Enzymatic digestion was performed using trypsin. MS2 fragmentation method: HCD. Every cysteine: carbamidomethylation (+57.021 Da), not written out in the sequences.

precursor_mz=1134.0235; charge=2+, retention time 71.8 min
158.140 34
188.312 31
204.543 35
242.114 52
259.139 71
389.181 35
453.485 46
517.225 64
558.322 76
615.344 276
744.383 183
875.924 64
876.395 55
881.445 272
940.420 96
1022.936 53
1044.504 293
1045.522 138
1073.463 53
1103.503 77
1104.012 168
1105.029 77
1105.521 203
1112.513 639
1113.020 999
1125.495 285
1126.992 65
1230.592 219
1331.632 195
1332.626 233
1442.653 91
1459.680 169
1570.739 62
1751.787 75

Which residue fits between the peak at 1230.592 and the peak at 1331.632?
gap=101.040; residue=threonine (T); residue mass=101.048

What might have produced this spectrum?
(+43.01)-SKEEYQQTWYHEGPNSLK
Certainty: 99%

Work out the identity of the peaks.
y(9) 1044.504 | precursor-NH3(2+) 1125.495 | y(6) 615.344 | y(8) 881.445 | y(11) 13C 1332.626 | y(10) 1230.592 | y(11) 1331.632 | y(7) 744.383 | y(12) 1459.680 | y(15)(2+) 940.420 | y(12)-NH3 1442.653 | y(5) 558.322 | b(2) 259.139 | y(14)(2+) 875.924 | b(4) 517.225 | y(13)-NH3 1570.739 | b(2)-NH3 242.114

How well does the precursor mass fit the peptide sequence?
The deviation from the calculated m/z of 1134.0218 is +1.5 ppm.

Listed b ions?
b2 and b4.

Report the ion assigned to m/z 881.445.
mz=881.445; ion=y(8); description=the last 8 residues (HEGPNSLK), charge 1+